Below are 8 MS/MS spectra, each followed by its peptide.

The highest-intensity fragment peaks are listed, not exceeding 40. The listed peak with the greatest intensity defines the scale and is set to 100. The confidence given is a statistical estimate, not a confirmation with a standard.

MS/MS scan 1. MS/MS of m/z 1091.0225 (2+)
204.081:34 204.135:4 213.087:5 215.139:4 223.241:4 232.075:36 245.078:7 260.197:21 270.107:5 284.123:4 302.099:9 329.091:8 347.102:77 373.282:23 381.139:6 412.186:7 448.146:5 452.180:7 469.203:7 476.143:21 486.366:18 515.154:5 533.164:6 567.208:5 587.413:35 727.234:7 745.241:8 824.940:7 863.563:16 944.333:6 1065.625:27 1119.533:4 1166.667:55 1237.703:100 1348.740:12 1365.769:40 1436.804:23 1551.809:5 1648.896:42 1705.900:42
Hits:
- C(cam)ADEGPDAQATSDYITLLLK | 0.99
Mods: carbamidomethylation on C1
Elemental formula: C93H149N23O35S
Peak labels: 204.081 [a2] | 213.087 [PD internal] | 215.139 [IT internal] | 232.075 [b2] | 245.078 [DE internal] | 260.197 [y2] | 270.107 [GPD internal] | 284.123 [EGP internal] | 302.099 [DEG internal] | 329.091 [b3-H2O] | 347.102 [b3] | 373.282 [y3] | 448.146 [a4] | 476.143 [b4] | 486.366 [y4] | 515.154 [b5-H2O] | 533.164 [b5] | 587.413 [y5] | 727.234 [b7-H2O] | 745.241 [b7] | 824.940 [y15++] | 863.563 [y7] | 944.333 [b9] | 1065.625 [y9] | 1166.667 [y10] | 1237.703 [y11] | 1348.740 [y12-NH3] | 1365.769 [y12] | 1436.804 [y13] | 1551.809 [y14] | 1648.896 [y15] | 1705.900 [y16]

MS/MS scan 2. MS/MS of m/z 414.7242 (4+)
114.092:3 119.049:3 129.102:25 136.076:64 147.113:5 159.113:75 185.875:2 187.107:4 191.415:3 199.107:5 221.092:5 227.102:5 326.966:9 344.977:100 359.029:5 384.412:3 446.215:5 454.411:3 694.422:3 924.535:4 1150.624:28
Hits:
- SVYGVPELHREEIK | 0.90
Mods: none
Elemental formula: C74H118N20O23
Peak labels: 129.102 [y1-H2O] | 136.076 [imm(Y)] | 147.113 [y1] | 159.113 [a2] | 187.107 [b2] | 199.107 [PE-CO internal] | 221.092 [YG internal] | 227.102 [PE internal] | 924.535 [y7] | 1150.624 [y9]

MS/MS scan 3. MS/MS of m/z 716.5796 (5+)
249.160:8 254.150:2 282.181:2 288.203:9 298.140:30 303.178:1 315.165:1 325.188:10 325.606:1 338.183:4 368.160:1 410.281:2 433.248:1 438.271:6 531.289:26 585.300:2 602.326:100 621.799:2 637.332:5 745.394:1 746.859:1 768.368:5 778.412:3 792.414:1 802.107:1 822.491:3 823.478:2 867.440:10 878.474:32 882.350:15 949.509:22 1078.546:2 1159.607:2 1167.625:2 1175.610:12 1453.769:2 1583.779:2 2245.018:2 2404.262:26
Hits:
- SLHDALMVMKDVLEKPAIVAGGGAPEAYIANELR | 0.90
Mods: none
Elemental formula: C158H260N42O48S2
Peak labels: 282.181 [PAI internal] | 288.203 [y2] | 298.140 [APE internal] | 338.183 [b3] | 531.289 [y4] | 585.300 [y5-NH3] | 602.326 [y5] | 637.332 [b6] | 768.368 [b7] | 778.412 [b23+++] | 802.107 [b24+++] | 867.440 [b8] | 878.474 [y7] | 949.509 [y8] | 1078.546 [y9] | 1175.610 [y10] | 1453.769 [b13] | 2404.262 [b24]

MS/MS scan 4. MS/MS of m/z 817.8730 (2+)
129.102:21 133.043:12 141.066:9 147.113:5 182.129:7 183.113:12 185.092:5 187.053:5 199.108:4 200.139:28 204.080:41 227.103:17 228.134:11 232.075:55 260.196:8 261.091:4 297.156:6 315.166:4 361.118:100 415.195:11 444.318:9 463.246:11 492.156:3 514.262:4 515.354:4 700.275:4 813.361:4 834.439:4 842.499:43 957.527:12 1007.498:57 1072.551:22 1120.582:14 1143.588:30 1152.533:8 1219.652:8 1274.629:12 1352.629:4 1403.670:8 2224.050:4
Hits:
- C(cam)AEMADDPETAALLK | 0.99
Mods: carbamidomethylation on C1
Elemental formula: C67H111N17O26S2
Peak labels: 129.102 [y1-H2O] | 133.043 [a1] | 147.113 [y1] | 199.108 [PE-CO internal] | 204.080 [a2] | 227.103 [PE internal] | 232.075 [b2] | 260.196 [y2] | 261.091 [EM internal] | 361.118 [b3] | 444.318 [y4] | 492.156 [b4] | 515.354 [y5] | 842.499 [y8] | 957.527 [y9] | 1072.551 [y10] | 1143.588 [y11] | 1274.629 [y12] | 1403.670 [y13]

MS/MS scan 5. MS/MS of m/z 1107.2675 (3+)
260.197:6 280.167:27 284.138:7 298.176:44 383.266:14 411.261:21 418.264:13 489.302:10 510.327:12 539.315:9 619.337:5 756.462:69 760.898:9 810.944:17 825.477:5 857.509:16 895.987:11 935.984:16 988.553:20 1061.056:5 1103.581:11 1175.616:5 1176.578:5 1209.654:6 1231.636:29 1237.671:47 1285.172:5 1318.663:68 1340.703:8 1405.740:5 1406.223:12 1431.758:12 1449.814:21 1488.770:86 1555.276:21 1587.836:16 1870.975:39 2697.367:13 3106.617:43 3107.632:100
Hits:
- IVPSLIQTGKFQHPWVGISGADMTPGLASALK | 0.99
Mods: none
Elemental formula: C152H243N39O42S
Peak labels: 260.197 [y2] | 280.167 [PSL-H2O internal] | 284.138 [PW internal] | 298.176 [PSL internal] | 411.261 [PSLI internal] | 418.264 [y4] | 489.302 [y5] | 510.327 [b5] | 539.315 [PSLIQ internal] | 756.462 [y8] | 857.509 [y9] | 935.984 [y19++] | 988.553 [y10] | 1103.581 [y11] | 1231.636 [y13] | 1285.172 [y25++] | 1318.663 [y14] | 1340.703 [y26-NH3++] | 1405.740 [y27++] | 1431.758 [y15] | 1449.814 [b13] | 1488.770 [y16] | 1587.836 [y17] | 1870.975 [y19] | 2697.367 [y26] | 3107.632 [y30]

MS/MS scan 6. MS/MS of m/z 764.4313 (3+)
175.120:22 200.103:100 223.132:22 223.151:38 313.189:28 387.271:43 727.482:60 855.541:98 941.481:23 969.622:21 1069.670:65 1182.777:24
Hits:
- AQLVDFSQGYLTLQQVLLVR | 0.90
Mods: none
Elemental formula: C105H171N27O30
Peak labels: 175.120 [y1] | 200.103 [b2] | 313.189 [b3] | 387.271 [y3] | 727.482 [y6] | 855.541 [y7] | 1069.670 [y9] | 1182.777 [y10]

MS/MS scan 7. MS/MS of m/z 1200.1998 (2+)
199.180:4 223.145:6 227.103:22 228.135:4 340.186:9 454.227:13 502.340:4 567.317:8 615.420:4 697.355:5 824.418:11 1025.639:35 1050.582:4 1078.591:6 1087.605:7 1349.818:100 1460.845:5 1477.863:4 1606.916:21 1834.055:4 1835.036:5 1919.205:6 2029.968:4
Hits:
- ILPEINLEQPNIPAEILNKIK | 0.90
Mods: none
Elemental formula: C110H187N27O32
Peak labels: 199.180 [a2] | 227.103 [PE internal] | 228.135 [IN internal] | 340.186 [LPE internal] | 454.227 [PEIN internal] | 502.340 [y4] | 567.317 [PEINL internal] | 615.420 [y5] | 1025.639 [y9] | 1050.582 [b9] | 1078.591 [y19-NH3++] | 1349.818 [y12] | 1460.845 [y13-NH3] | 1477.863 [y13] | 1606.916 [y14] | 1834.055 [y16]

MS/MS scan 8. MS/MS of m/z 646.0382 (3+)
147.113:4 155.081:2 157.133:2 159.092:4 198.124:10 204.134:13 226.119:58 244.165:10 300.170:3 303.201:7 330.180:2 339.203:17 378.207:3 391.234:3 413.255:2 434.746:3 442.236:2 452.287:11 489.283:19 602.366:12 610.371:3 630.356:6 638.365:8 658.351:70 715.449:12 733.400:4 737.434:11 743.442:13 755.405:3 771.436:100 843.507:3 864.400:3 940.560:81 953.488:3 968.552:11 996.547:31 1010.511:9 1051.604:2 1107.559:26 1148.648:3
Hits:
- ATSRLEIPQPQIIWVGK | 0.99
Mods: none
Elemental formula: C89H146N24O24
Peak labels: 147.113 [y1] | 155.081 [b2-H2O] | 159.092 [imm(W)] | 198.124 [PQ-CO internal] | 204.134 [y2] | 226.119 [PQ internal] | 300.170 [IW internal] | 303.201 [y3] | 339.203 [IPQ internal] | 413.255 [IIW internal] | 434.746 [b8++] | 452.287 [PQII internal] | 489.283 [y4] | 602.366 [y5] | 630.356 [a6] | 638.365 [PQIIW internal] | 658.351 [b6] | 715.449 [y6] | 737.434 [PQIIWV internal] | 743.442 [a7] | 771.436 [b7] | 843.507 [y7] | 940.560 [y8] | 968.552 [precursor++] | 996.547 [b9] | 1148.648 [y10-NH3]

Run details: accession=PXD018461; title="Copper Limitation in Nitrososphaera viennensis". Species: Nitrososphaera viennensis EN76. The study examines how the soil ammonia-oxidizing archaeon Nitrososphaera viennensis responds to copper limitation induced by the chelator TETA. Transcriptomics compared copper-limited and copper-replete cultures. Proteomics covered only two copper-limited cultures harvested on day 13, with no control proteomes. Enzymatic digestion was performed using trypsin. The instrument was Q Exactive Plus. Fragments with a clear isotope pattern were recalculated as singly charged ions.